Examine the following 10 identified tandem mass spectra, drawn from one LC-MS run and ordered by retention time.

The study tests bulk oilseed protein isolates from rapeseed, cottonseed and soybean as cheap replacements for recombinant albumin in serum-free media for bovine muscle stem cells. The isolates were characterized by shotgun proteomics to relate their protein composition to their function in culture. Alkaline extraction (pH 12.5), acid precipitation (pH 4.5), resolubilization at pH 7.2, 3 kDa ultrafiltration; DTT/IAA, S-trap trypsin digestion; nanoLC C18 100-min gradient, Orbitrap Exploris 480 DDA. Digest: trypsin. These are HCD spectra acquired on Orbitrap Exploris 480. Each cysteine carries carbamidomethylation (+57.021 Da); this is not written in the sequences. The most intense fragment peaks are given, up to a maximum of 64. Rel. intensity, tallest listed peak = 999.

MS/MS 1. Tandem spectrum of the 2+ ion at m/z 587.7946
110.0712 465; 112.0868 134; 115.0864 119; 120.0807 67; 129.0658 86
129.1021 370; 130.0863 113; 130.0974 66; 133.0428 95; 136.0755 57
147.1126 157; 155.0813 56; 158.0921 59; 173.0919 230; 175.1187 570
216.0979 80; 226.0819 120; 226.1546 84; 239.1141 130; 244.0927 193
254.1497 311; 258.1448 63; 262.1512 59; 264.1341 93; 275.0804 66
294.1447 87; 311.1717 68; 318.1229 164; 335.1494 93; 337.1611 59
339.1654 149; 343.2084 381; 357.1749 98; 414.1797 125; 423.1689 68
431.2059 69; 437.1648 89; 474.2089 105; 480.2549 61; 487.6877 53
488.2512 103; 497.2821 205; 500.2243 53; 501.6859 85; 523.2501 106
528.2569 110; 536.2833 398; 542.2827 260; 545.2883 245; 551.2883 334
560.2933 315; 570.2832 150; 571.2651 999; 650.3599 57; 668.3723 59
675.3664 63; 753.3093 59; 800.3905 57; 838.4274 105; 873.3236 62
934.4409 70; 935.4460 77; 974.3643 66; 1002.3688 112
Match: GAAHYTGVAAEK, probability 0.90
Theoretical neutral mass: 1173.5778 Da | Precursor mass error: -2.7 ppm | Cleavages seen: 5 of 11 | Precursor neutral mass: 1173.575 Da
Fragment ions: 110.0712 (imm. H), 129.0658 (b2), 129.1021 (y1-H2O), 130.0863 (y1-NH3), 136.0755 (imm. Y), 147.1126 (y1), 258.1448 (y2-H2O), 337.1611 (b4), 488.2512 (y9++), 500.2243 (b5), 675.3664 (y7), 838.4274 (y8)

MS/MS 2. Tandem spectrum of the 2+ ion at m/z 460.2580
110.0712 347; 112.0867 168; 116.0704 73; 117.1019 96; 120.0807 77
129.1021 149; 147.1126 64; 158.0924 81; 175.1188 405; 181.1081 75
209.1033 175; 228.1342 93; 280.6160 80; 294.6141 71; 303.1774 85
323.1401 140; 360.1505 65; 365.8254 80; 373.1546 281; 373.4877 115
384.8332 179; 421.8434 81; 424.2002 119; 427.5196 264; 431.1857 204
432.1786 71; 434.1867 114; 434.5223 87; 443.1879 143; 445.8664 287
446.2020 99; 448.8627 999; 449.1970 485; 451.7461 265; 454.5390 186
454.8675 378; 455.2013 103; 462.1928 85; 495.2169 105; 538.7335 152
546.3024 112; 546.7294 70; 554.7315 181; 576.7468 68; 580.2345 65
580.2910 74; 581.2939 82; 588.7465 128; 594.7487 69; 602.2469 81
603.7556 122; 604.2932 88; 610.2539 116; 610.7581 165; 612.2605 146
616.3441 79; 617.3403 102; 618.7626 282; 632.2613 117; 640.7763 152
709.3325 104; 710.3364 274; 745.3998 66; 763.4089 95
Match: RFIEAQR, probability 0.90
Theoretical neutral mass: 918.5035 Da | Precursor mass error: -2.3 ppm | Cleavages seen: 5 of 6 | Precursor neutral mass: 918.501 Da
Fragment ions: 112.0867 (imm. R-NH3), 120.0807 (imm. F), 158.0924 (y1-NH3), 175.1188 (y1), 303.1774 (y2), 451.7461 (precursor-NH3++), 546.3024 (b4), 616.3441 (y5), 617.3403 (b5), 745.3998 (b6), 763.4089 (y6)

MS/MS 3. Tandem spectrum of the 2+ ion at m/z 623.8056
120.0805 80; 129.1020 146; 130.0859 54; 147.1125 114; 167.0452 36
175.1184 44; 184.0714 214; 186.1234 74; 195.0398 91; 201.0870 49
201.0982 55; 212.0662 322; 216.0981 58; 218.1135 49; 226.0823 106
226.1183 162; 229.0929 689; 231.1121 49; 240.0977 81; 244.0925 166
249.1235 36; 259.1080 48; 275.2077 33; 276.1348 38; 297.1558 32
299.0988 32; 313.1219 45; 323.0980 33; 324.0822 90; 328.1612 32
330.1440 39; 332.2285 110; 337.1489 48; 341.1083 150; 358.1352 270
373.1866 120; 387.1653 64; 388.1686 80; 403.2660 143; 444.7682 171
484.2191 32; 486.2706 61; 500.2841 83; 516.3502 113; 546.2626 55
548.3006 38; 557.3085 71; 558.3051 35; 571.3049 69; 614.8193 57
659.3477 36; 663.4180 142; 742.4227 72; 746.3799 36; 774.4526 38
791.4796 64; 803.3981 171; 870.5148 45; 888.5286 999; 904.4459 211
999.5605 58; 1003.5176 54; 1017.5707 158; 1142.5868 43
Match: ENVTGSIQENR, probability 0.90
Theoretical neutral mass: 1245.5949 Da | Precursor mass error: +1.4 ppm | Cleavages seen: 7 of 10 | Precursor neutral mass: 1245.597 Da
Fragment ions: 175.1184 (y1), 216.0981 (a2), 226.0823 (b2-H2O), 244.0925 (b2), 546.2626 (y4), 659.3477 (y5), 746.3799 (y6), 803.3981 (y7), 904.4459 (y8), 1003.5176 (y9)
Looks chimeric with: NNEPQFLAGKK, 2+, precursor 623.33. Ions: 147.1125 (y1), 229.0929 (b2), 275.2077 (y2), 332.2285 (y3), 358.1352 (b3), 403.2660 (y4), 516.3502 (y5), 663.4180 (y6), 791.4796 (y7), 888.5286 (y8), 1017.5707 (y9)

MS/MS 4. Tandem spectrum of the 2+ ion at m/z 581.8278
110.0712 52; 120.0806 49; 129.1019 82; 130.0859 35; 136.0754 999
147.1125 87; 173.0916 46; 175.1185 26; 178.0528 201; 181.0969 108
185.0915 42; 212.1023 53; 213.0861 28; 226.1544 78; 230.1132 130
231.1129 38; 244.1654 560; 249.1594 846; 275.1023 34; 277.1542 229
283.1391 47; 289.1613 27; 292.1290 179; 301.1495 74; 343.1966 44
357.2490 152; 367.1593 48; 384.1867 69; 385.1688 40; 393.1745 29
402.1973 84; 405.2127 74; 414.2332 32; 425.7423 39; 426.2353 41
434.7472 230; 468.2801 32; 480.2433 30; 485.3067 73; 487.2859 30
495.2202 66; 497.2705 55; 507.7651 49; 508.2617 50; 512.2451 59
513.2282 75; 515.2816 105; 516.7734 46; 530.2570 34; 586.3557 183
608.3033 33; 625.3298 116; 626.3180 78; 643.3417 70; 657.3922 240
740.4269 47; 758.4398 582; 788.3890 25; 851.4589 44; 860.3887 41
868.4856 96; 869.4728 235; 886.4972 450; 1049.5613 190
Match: IYQTATQLPK, probability 0.99
Theoretical neutral mass: 1161.6394 Da | Precursor mass error: +1.4 ppm | Cleavages seen: 9 of 9 | Precursor neutral mass: 1161.641 Da
Fragment ions: 129.1019 (y1-H2O), 130.0859 (y1-NH3), 136.0754 (imm. Y), 147.1125 (y1), 173.0916 (int(TA)), 212.1023 (int(QT-H2O)), 226.1544 (y2-H2O), 230.1132 (int(QT)), 244.1654 (y2), 249.1594 (a2), 277.1542 (b2), 283.1391 (int(QTA-H2O)), 292.1290 (int(YQ)), 301.1495 (int(QTA)), 343.1966 (int(TQL)), 357.2490 (y3), 393.1745 (int(YQT)), 402.1973 (int(QTAT)), 405.2127 (b3), 414.2332 (int(ATQL)), 434.7472 (y8-H2O++), 468.2801 (y4-NH3), 485.3067 (y4), 516.7734 (y9-NH3++), 586.3557 (y5), 657.3922 (y6), 740.4269 (y7-H2O), 758.4398 (y7), 788.3890 (b7-H2O), 868.4856 (y8-H2O), 869.4728 (y8-NH3), 886.4972 (y8), 1049.5613 (y9)

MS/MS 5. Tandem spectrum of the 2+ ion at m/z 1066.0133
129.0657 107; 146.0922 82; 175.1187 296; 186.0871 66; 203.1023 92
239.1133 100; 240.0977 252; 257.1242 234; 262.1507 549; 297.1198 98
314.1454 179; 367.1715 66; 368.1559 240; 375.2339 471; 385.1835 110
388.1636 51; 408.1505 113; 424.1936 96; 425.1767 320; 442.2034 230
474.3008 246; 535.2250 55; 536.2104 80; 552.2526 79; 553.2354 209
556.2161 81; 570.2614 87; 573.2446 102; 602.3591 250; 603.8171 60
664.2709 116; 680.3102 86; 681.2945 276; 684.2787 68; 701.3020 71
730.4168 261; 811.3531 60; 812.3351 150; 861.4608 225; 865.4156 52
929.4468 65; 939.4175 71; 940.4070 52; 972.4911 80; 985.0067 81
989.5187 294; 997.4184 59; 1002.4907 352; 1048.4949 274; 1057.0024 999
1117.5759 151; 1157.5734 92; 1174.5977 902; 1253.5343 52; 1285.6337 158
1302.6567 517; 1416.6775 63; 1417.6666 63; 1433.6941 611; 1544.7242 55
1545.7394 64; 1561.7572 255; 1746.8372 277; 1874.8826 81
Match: QQQGQQMQGQQMQQVISR, probability 0.99
Theoretical neutral mass: 2130.0059 Da | Precursor mass error: +2.9 ppm | Cleavages seen: 16 of 17 | Precursor neutral mass: 2130.012 Da
Fragment ions: 175.1187 (y1), 186.0871 (int(QG)), 239.1133 (b2-H2O), 240.0977 (b2-NH3), 257.1242 (b2), 262.1507 (y2), 314.1454 (int(QQG)), 367.1715 (b3-H2O), 368.1559 (b3-NH3), 375.2339 (y3), 385.1835 (b3), 388.1636 (int(QQM)), 424.1936 (b4-H2O), 425.1767 (b4-NH3), 442.2034 (b4), 474.3008 (y4), 552.2526 (b5-H2O), 553.2354 (b5-NH3), 570.2614 (b5), 602.3591 (y5), 680.3102 (b6-H2O), 681.2945 (b6-NH3), 730.4168 (y6), 811.3531 (b7-H2O), 812.3351 (b7-NH3), 861.4608 (y7), 865.4156 (y15-NH3++), 939.4175 (b8-H2O), 972.4911 (y8-NH3), 989.5187 (y8), 997.4184 (b9-NH3), 1057.0024 (precursor-H2O++), 1117.5759 (y9), 1157.5734 (y10-NH3), 1174.5977 (y10), 1253.5343 (b11-NH3), 1285.6337 (y11-NH3), 1302.6567 (y11), 1416.6775 (y12-NH3), 1433.6941 (y12), 1544.7242 (y13-NH3), 1545.7394 (y13-NH3 13C), 1561.7572 (y13), 1746.8372 (y15), 1874.8826 (y16)

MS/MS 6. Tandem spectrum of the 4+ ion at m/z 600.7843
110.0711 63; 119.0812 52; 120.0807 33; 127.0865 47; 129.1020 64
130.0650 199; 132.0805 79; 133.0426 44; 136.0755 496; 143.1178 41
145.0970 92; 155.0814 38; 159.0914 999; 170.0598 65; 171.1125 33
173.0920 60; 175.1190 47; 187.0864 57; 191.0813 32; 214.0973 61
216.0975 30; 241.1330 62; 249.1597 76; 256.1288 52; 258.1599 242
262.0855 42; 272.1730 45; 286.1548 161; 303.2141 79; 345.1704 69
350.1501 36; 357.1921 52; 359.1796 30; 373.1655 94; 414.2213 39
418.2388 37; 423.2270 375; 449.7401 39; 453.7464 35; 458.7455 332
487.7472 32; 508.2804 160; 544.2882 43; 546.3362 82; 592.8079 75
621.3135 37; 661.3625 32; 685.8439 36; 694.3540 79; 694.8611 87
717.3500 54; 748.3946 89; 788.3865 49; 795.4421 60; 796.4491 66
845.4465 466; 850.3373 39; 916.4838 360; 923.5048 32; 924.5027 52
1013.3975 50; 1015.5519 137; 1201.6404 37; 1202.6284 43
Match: ATTCSQSNYWWVAPSDKDRK, probability 0.99
Theoretical neutral mass: 2399.0964 Da | Precursor mass error: +4.8 ppm | Cleavages seen: 12 of 19 | Precursor neutral mass: 2399.108 Da
Fragment ions: 129.1020 (y1-H2O), 133.0426 (imm. C(cam)), 136.0755 (imm. Y), 143.1178 (int(VA-CO)), 145.0970 (a2), 155.0814 (b2-H2O), 159.0914 (imm. W), 171.1125 (int(VA)), 173.0920 (b2), 216.0975 (int(SQ)), 256.1288 (b3-H2O), 258.1599 (int(WV-CO)), 262.0855 (int(TC)), 286.1548 (int(WV)), 303.2141 (y2), 345.1704 (int(WW-CO)), 350.1501 (int(YW)), 357.1921 (int(WVA)), 373.1655 (int(WW)), 414.2213 (y7-H2O++), 418.2388 (y3), 423.2270 (y7++), 449.7401 (y8-H2O++), 458.7455 (y8++), 508.2804 (y9++), 546.3362 (y4), 592.8079 (y10-NH3++), 661.3625 (y5), 685.8439 (y11-NH3++), 694.3540 (y11++), 694.8611 (y11++ 13C), 748.3946 (y6), 845.4465 (y7), 850.3373 (b8), 916.4838 (y8), 1013.3975 (b9), 1015.5519 (y9), 1201.6404 (y10)

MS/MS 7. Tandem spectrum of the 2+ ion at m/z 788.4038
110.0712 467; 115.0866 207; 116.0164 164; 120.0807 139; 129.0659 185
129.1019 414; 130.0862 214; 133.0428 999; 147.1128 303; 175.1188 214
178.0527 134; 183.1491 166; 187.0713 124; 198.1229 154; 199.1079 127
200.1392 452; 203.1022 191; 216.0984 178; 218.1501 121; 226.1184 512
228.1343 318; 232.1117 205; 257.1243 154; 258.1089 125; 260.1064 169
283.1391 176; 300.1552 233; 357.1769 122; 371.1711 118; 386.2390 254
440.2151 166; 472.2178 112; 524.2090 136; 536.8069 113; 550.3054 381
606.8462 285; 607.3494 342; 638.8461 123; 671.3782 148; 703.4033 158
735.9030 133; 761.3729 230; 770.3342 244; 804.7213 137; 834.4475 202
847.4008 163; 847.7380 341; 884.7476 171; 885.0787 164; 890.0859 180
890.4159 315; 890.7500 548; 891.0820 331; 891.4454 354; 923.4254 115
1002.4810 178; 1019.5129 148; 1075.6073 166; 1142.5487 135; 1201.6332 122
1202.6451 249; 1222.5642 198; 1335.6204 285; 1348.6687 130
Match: NIETVQGADVYPAAK, probability 0.99
Theoretical neutral mass: 1574.7940 Da | Precursor mass error: -0.6 ppm | Cleavages seen: 8 of 14 | Precursor neutral mass: 1574.793 Da
Fragment ions: 129.1019 (y1-H2O), 130.0862 (y1-NH3), 147.1128 (y1), 200.1392 (a2), 218.1501 (y2), 228.1343 (b2), 257.1243 (int(QGA)), 357.1769 (b3), 386.2390 (y4), 440.2151 (b4-H2O), 834.4475 (y8), 891.4454 (y9), 1002.4810 (y10-NH3), 1019.5129 (y10), 1201.6332 (y12-H2O), 1348.6687 (y13)

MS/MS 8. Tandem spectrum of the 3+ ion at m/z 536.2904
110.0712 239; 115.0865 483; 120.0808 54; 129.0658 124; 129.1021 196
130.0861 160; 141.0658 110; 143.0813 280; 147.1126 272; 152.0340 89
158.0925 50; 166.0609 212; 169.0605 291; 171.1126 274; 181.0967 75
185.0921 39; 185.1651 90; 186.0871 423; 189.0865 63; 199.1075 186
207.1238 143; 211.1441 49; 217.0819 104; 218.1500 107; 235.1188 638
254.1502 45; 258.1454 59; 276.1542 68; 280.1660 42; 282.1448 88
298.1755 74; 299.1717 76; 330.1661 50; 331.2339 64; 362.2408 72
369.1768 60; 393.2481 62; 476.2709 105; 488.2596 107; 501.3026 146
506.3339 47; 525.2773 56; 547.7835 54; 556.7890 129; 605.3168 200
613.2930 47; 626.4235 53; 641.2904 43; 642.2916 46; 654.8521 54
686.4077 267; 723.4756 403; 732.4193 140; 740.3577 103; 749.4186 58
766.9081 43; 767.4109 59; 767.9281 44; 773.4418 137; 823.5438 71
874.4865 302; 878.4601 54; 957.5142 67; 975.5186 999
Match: GQLVPHPETFPSGIK, probability 0.99
Theoretical neutral mass: 1605.8515 Da | Precursor mass error: -1.3 ppm | Cleavages seen: 9 of 14 | Precursor neutral mass: 1605.849 Da
Fragment ions: 110.0712 (imm. H), 120.0808 (imm. F), 129.1021 (y1-H2O), 130.0861 (y1-NH3), 147.1126 (y1), 158.0925 (a2), 169.0605 (b2-NH3), 186.0871 (b2), 258.1454 (int(SGI)), 282.1448 (b3-NH3), 299.1717 (b3), 488.2596 (y9++), 501.3026 (y5), 547.7835 (y10-H2O++), 556.7890 (y10++), 605.3168 (y11++), 654.8521 (y12++), 749.4186 (y7), 766.9081 (y14-NH3++), 767.4109 (y14-NH3++ 13C), 878.4601 (y8), 975.5186 (y9)

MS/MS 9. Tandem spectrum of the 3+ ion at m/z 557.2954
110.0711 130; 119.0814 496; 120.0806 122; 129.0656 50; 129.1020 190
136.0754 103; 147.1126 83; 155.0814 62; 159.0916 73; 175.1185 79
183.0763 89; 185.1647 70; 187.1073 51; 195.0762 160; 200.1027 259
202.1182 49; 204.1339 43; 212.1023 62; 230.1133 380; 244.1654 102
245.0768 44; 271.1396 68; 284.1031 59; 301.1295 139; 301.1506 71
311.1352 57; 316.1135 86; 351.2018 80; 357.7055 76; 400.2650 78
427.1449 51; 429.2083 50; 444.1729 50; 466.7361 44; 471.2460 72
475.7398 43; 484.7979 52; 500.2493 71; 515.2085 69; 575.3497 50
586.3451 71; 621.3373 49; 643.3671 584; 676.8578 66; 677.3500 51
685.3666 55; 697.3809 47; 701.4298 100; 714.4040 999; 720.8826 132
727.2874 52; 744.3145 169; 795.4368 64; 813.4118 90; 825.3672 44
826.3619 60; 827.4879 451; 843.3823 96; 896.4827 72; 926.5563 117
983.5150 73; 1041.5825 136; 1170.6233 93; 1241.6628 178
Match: TQAQAEDVIAGWRPK, probability 0.99
Theoretical neutral mass: 1668.8584 Da | Precursor mass error: +3.6 ppm | Cleavages seen: 13 of 14 | Precursor neutral mass: 1668.864 Da
Fragment ions: 129.0656 (int(AG)), 129.1020 (y1-H2O), 147.1126 (y1), 159.0916 (imm. W), 200.1027 (int(QA)), 202.1182 (a2), 212.1023 (b2-H2O), 230.1133 (b2), 244.1654 (y2), 245.0768 (int(ED)), 271.1396 (int(AQA)), 301.1506 (b3), 316.1135 (int(AED)), 357.7055 (y6++), 400.2650 (y3), 429.2083 (b4), 444.1729 (int(QAED)), 471.2460 (int(AGWR)), 500.2493 (b5), 586.3451 (y4), 621.3373 (y11++), 643.3671 (y5), 685.3666 (y12++), 697.3809 (y6-NH3), 714.4040 (y6), 720.8826 (y13++), 727.2874 (b7-NH3), 744.3145 (b7), 825.3672 (b8-H2O), 826.3619 (b8-NH3), 827.4879 (y7), 843.3823 (b8), 926.5563 (y8), 1041.5825 (y9), 1170.6233 (y10), 1241.6628 (y11)

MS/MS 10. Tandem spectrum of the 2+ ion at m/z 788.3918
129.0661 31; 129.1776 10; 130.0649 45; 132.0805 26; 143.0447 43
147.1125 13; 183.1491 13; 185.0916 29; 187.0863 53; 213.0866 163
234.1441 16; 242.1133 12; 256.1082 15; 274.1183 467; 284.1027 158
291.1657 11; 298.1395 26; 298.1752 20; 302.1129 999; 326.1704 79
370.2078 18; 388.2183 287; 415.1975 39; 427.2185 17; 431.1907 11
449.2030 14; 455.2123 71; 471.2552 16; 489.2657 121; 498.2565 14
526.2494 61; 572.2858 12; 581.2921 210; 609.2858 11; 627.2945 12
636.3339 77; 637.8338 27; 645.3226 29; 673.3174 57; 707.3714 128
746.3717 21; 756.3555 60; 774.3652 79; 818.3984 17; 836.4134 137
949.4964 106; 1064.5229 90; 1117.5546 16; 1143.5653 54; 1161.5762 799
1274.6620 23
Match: DWIPDIEAFTPGSK, probability 0.99
Theoretical neutral mass: 1574.7617 Da | Precursor mass error: +4.7 ppm | Cleavages seen: 12 of 13 | Precursor neutral mass: 1574.769 Da
Fragment ions: 147.1125 (y1), 185.0916 (int(PD-CO)), 213.0866 (int(PD)), 234.1441 (y2), 242.1133 (int(PGS)), 274.1183 (a2), 284.1027 (b2-H2O), 291.1657 (y3), 302.1129 (b2), 326.1704 (int(IPD)), 370.2078 (y4-H2O), 388.2183 (y4), 415.1975 (b3), 449.2030 (int(EAFT)), 455.2123 (int(PDIE)), 471.2552 (y5-H2O), 489.2657 (y5), 526.2494 (int(PDIEA)), 572.2858 (y11-H2O++), 581.2921 (y11++), 636.3339 (y6), 637.8338 (y12++), 673.3174 (int(PDIEAF)), 707.3714 (y7), 818.3984 (y8-H2O), 836.4134 (y8), 949.4964 (y9), 1064.5229 (y10), 1143.5653 (y11-H2O), 1161.5762 (y11), 1274.6620 (y12)